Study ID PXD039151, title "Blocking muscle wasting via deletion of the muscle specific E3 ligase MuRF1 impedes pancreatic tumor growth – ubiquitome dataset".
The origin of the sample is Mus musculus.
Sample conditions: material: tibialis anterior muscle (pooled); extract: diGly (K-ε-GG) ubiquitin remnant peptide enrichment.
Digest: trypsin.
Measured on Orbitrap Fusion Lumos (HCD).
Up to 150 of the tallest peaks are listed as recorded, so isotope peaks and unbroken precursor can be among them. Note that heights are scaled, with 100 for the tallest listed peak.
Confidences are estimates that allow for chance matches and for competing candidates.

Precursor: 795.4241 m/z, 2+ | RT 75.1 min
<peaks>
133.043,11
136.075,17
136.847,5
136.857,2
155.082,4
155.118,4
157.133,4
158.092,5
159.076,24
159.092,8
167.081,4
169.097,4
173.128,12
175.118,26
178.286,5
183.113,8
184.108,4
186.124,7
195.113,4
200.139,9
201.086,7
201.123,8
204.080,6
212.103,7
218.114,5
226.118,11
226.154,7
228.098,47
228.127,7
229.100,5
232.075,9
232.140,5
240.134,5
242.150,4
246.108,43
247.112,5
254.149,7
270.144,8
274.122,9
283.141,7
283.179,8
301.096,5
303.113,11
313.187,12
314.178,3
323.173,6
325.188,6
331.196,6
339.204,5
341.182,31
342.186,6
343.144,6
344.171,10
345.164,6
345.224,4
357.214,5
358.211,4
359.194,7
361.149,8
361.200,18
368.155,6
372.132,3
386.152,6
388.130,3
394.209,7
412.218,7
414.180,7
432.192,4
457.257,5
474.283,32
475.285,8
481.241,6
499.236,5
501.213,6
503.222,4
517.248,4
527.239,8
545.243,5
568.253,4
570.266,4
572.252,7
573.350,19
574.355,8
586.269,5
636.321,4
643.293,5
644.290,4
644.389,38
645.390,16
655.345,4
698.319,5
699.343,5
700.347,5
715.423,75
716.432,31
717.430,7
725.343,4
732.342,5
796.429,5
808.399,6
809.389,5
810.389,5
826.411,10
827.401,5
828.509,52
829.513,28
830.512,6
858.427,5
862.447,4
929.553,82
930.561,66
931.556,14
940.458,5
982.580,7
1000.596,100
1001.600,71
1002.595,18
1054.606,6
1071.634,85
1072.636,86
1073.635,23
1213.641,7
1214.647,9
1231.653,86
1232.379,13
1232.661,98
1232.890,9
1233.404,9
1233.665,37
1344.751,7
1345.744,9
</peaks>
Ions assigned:
* 175.12 = y1 +R
* 361.20 = y2 +W
* 474.28 = y3 +L
* 573.35 = y4 +V
* 644.39 = y5 +A
* 715.42 = y6 +A
* 828.51 = y7 +L
* 929.55 = y8 +T
* 1000.60 = y9 +A
* 1071.63 = y10 +A
* 1231.65 = y11 +C[+57.0215]
* 1344.75 = y12 +L
* 159.08 = b2 +SA
* 246.11 = b3 +S
* 359.19 = b4 +L
* 158.09 = y1-NH3
* 344.17 = y2-NH3
* 457.26 = y3-NH3
* 982.58 = y9-H2O
* 1054.61 = y10-NH3
* 1213.64 = y11-H2O
* 1214.65 = y11-NH3
* 228.10 = b3-H2O
* 341.18 = b4-H2O
* 501.21 = b5-H2O
* 572.25 = b6-H2O
* 643.29 = b7-H2O
* 218.11 = a3
* 331.20 = a4
* 173.13 = int(SL-CO)
* 183.11 = int(SL-H2O)
* 201.12 = int(SL)
* 204.08 = int(C[+57.0215]A-CO)
* 232.08 = int(C[+57.0215]A)
* 242.15 = int(AAV)
* 274.12 = int(LC[+57.0215])
* 303.11 = int(C[+57.0215]AA)
* 357.21 = int(AATL)
* 432.19 = int(ASLC[+57.0215])
* 133.04 = immonium C(cam)
* 159.09 = immonium W
* 229.10 = b3-H2O 13C
* 247.11 = b3 13C
* 342.19 = b4-H2O 13C
* 475.29 = y3 13C
* 574.36 = y4 13C
* 645.39 = y5 13C
* 716.43 = y6 13C
* 717.43 = y6 13C2
* 829.51 = y7 13C
* 830.51 = y7 13C2
* 930.56 = y8 13C
* 931.56 = y8 13C2
* 1001.60 = y9 13C
* 1002.60 = y9 13C2
* 1072.64 = y10 13C
* 1073.64 = y10 13C2
* 1232.66 = y11 13C
* 1233.67 = y11 13C2
* 1345.74 = y12 13C
Best hit: SASLC[+57.0215]AATLAAVLWR
Conf.: secure, 99%
Elemental formula: C70H116N20O20S; Share of listed intensity explained: 78%; Cleavages seen: 13 of 14; Protein: Hexokinase-2 (Hk2, O08528); Residues: 382-396; Order not fixed by the main ion series: S1-A2